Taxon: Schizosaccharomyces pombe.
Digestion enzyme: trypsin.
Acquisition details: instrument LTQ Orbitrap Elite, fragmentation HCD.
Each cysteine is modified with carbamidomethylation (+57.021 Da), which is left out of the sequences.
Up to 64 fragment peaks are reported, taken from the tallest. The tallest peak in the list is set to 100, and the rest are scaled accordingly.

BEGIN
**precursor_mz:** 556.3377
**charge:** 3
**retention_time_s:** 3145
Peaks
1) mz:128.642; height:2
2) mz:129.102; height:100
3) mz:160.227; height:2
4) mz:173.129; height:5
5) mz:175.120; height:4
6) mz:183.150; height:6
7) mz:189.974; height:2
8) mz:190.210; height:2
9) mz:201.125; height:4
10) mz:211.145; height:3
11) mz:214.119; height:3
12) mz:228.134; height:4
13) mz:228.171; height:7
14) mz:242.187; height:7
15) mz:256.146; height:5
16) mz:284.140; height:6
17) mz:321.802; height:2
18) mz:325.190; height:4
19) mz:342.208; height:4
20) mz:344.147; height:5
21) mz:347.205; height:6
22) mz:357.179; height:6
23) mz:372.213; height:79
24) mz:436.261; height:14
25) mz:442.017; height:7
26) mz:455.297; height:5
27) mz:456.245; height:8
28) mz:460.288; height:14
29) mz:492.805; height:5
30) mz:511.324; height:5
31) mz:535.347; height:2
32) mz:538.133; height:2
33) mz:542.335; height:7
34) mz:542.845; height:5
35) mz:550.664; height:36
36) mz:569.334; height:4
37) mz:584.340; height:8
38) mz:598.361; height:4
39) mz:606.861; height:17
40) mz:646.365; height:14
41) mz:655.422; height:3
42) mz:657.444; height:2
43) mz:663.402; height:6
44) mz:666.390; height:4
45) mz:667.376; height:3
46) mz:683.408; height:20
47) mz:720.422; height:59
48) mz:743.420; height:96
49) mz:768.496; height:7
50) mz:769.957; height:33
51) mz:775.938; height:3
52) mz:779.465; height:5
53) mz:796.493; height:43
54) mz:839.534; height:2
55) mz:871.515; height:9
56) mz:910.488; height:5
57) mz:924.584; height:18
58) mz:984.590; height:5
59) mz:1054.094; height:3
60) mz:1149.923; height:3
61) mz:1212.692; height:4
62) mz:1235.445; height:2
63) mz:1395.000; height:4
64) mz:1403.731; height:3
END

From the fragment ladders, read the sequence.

With a charge of 3+, the precursor at m/z 556.3377 amounts to 1665.991 Da as a neutral molecule.

y ladder from the C-terminus, baseline water + proton = 19.018:
y1 175.120: +156.102 = R
y3 347.205: +172.085 = possibly A + T
y4 460.288: +113.083 = L/I
y5 646.365: +186.077 = W
y6 743.420: +97.055 = P
y7 871.515: +128.095 = K
y8 984.590: +113.075 = L/I
Spacing between the final y ion and MH+: 682.41 = an unassigned stretch

The b series goes from the N-terminus, and its starting value is a proton (1.007):
b2 228.171: +227.164 = possibly K + V
b3 342.208: +114.037 = N
b4 455.297: +113.089 = L/I
b5 584.340: +129.043 = E
b6 683.408: +99.068 = V
b7 796.493: +113.085 = L/I
b8 924.584: +128.091 = K

These singly charged ions give only part of the sequence: [227.164]NLEVLKPWL[172.085]R. Any L could be I.

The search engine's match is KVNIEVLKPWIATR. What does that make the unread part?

- KV: calculated 227.163, observed 227.164
- AT: calculated 172.085, observed 172.085
Peptide mass: 1665.993 Da (calculated).

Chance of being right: 99%
Interpreted peaks: [(175.120, "y_1"), (347.205, "y_3"), (460.288, "y_4"), (646.365, "y_5"), (743.420, "y_6"), (372.213, "y_6^2"), (871.515, "y_7"), (436.261, "y_7^2"), (984.590, "y_8"), (492.805, "y_8^2"), (542.335, "y_9^2"), (606.861, "y_10^2"), (663.402, "y_11^2"), (720.422, "y_12^2"), (769.957, "y_13^2"), (228.171, "b_2"), (342.208, "b_3"), (455.297, "b_4"), (584.340, "b_5"), (683.408, "b_6"), (796.493, "b_7"), (924.584, "b_8"), (511.324, "b_9^2"), (211.145, "b_2-17"), (325.190, "b_3-17"), (666.390, "b_6-17"), (779.465, "b_7-17"), (768.496, "a_7"), (550.664, "parent-17^3"), (214.119, "internal VN"), (228.134, "internal NI"), (242.187, "internal LK"), (256.146, "internal PW-28"), (284.140, "internal PW"), (357.179, "internal NIE"), (456.245, "internal VNIE")]